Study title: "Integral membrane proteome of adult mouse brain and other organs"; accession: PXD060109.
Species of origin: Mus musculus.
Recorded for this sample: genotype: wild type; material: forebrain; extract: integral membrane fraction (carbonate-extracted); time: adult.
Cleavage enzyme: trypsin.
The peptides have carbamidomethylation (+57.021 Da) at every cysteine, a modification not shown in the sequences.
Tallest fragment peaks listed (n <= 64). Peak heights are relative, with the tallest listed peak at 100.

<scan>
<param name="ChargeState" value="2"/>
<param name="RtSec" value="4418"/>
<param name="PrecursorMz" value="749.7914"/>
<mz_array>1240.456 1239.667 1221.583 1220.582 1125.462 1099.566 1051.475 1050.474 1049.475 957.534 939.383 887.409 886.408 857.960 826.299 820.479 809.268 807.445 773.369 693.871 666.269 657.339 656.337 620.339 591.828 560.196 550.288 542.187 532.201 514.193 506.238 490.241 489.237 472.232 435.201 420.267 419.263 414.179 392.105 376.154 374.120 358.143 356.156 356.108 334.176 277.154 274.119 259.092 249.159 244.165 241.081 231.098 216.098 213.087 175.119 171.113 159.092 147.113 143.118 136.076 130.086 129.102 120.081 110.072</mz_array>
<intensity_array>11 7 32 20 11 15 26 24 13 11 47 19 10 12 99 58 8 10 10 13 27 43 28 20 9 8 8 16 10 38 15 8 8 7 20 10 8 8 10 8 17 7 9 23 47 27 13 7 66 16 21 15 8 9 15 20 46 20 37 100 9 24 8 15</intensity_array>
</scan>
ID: EEDWICCACQK
Reliability: 99%
PTMs: only the fixed ones
Monoisotopic mass: 1497.5687 Da
Protein's organism: Mus musculus
Order taken from the database: C9-Q10
Assignments: 826.299 is y6 | 939.383 is y7 | 159.092 is immonium W | 666.269 is y5 | 129.102 is y1-H2O | 356.108 is b3-H2O | 241.081 is b2-H2O | 435.201 is y3 | 147.113 is y1 | 374.120 is b3 | 542.187 is b4-H2O | 231.098 is a2 | 506.238 is y4 | 1125.462 is y8 | 532.201 is a4 | 392.105 is int(CCA) | 130.086 is y1-NH3 | 809.268 is y6-NH3 | 560.196 is b4 | 259.092 is b2